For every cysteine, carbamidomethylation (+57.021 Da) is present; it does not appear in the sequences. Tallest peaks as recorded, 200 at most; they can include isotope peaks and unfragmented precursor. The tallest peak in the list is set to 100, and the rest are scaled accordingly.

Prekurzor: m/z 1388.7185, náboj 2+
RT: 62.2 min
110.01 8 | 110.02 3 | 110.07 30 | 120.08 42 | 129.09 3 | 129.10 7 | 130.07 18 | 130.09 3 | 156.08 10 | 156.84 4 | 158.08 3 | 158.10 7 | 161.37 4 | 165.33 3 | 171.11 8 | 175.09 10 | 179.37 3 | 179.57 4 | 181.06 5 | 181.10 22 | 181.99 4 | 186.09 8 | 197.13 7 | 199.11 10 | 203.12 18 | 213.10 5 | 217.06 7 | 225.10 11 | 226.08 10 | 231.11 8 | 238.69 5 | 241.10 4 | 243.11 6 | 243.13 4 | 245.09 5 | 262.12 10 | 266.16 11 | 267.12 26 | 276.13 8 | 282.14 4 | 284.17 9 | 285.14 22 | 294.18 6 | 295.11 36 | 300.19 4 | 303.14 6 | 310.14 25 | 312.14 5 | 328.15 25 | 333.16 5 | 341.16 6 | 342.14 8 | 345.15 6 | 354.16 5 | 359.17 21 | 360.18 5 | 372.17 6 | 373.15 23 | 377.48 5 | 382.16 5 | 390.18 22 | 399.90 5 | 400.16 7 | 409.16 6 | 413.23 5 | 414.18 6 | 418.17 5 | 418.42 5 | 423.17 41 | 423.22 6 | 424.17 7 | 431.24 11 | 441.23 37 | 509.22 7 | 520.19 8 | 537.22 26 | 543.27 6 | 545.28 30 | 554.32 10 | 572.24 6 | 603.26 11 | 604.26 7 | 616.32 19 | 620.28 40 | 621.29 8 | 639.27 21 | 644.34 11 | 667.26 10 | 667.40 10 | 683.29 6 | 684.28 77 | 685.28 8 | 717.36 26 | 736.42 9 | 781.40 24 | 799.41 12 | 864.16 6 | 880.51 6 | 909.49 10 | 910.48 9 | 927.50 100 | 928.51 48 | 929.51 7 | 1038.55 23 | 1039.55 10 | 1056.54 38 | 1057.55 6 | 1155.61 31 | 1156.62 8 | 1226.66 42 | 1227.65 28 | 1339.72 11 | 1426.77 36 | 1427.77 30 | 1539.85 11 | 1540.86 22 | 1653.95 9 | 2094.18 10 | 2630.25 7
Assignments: {"284.17": "y(2)+ +HK", "431.24": "y(3)+ +F", "545.28": "y(4)+ +N", "616.32": "y(5)+ +A", "717.36": "y(6)+ +T", "927.50": "y(8)+ +PL", "1056.54": "y(9)+ +E", "1155.61": "y(10)+ +V", "1226.66": "y(11)+ +A", "1339.72": "y(12)+ +L", "1426.77": "y(13)+ +S", "1539.85": "y(14)+ +L", "295.11": "b(2)+ +M[Oxidation]F", "423.17": "b(3)+ +Q", "537.22": "b(4)+ +N", "684.28": "b(5)+ +F", "129.10": "y(1)-H2O+", "130.09": "y(1)-NH3+", "266.16": "y(2)-H2O+", "413.23": "y(3)-H2O+", "909.49": "y(8)-H2O+", "910.48": "y(8)-NH3+", "1038.55": "y(9)-H2O+", "231.11": "b(2)-CH4SO+", "359.17": "b(3)-CH4SO+", "520.19": "b(4)-NH3+", "267.12": "a(2)+", "171.11": "internal-AV", "181.10": "internal-PT-H2O", "199.11": "internal-PT", "243.11": "internal-QN", "243.13": "internal-EL", "262.12": "internal-NF", "276.13": "internal-FQ", "285.14": "internal-FH", "310.14": "internal-PTE-H2O", "328.15": "internal-PTE", "390.18": "internal-FQN", "441.23": "internal-PTEL", "554.32": "internal-PTELL", "644.34": "internal-PLTANF", "667.40": "internal-PTELLL", "110.07": "H immonium", "120.08": "F immonium", "360.18": "b(3)-CH4SO+ 13C", "424.17": "b(3)+ 13C", "685.28": "b(5)+ 13C", "928.51": "y(8)+ 13C", "929.51": "y(8)+ 13C2", "1039.55": "y(9)-H2O+ 13C", "1156.62": "y(10)+ 13C", "1227.65": "y(11)+ 13C", "1427.77": "y(13)+ 13C"}
What it could be:
  M[Oxidation]FQNFPTELLLSLAVEPLTANFHK 0.99
Mods: oxidation on M1
Calculated monoisotopic mass: 2775.4306 Da
Error: -2.9 ppm
Bonds covered: 16 of 23
From protein: Gamma-glutamyl hydrolase (GGH, Q92820)
Measured neutral mass: 2775.422 Da

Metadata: In terms of species, the sample is from Homo sapiens. Peptides were generated by digestion with trypsin. Fragmentation was done with HCD.